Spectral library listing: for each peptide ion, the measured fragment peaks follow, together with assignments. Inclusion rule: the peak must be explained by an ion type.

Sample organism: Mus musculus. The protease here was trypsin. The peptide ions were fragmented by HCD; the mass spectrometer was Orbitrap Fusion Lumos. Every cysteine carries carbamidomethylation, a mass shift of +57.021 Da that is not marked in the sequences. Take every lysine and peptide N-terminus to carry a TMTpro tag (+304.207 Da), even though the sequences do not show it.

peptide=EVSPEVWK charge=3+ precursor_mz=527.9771
945.5248:14 (b6)
917.5300:6 (a6)
846.4539:74 (b5)
818.4612:13 (a5)
736.4684:17 (y3)
637.4001:77 (y2)
620.3578:78 (b3)
602.3479:29 (b3-H2O)
592.3639:7 (a3)
533.3257:33 (b2)
505.3288:4 (a2)
451.3204:100 (y1)
434.2573:36 (b1)
406.2614:4 (a1)
326.1711:6 (int(PEV))
310.6900:34 (y2-NH3^2)
305.2144:9 (tag ion)
229.1184:9 (int(EV))
227.1029:37 (int(PE))
199.1079:13 (int(PE-CO))
159.0918:57 (Imm-W)
102.0548:7 (Imm-E)
Conf.: 98%